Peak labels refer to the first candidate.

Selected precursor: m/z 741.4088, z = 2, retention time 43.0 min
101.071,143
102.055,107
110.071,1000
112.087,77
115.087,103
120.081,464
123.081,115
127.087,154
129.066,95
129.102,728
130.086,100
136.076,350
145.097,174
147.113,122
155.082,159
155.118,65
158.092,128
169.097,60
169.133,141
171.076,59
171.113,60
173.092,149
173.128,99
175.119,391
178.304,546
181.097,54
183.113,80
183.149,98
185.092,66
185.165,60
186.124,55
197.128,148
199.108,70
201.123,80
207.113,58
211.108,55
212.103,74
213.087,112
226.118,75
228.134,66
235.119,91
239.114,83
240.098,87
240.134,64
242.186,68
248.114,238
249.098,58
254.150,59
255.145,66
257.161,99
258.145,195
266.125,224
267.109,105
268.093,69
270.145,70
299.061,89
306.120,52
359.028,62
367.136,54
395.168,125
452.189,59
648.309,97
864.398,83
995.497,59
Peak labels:
101.071	a2
102.055	imm. E
110.071	imm. H
120.081	imm. F
129.066	b2
129.102	y1-H2O
130.086	y1-NH3
147.113	y1
248.114	b3-H2O
254.150	internal GPV
257.161	y2-H2O
258.145	y2-NH3
266.125	b3
395.168	b4
452.189	b5
648.309	b7
864.398	b9-H2O
995.497	b10
Call: GAHEGPVFSILVQK
Posterior probability: 0.99
PTMs: none; Error: -0.5 ppm; Explained intensity: 44%; Backbone bonds with an ion: 7 of 13; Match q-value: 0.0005; From protein: Echinoderm microtubule-associated protein-like 2 (O3P69_016056, A0AAW0T9S6); Position in protein: 575-588; Species: Scylla paramamosain; Precursor neutral mass: 1480.803 Da; Order not shown by the fragments: G1-A2, P6-V7, F8-I10, L11-Q13

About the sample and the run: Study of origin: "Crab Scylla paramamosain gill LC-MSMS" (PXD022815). The sample was prepared from Scylla paramamosain. Proteins were cut into peptides with trypsin. Instrument = Orbitrap Fusion Lumos; fragmentation = HCD.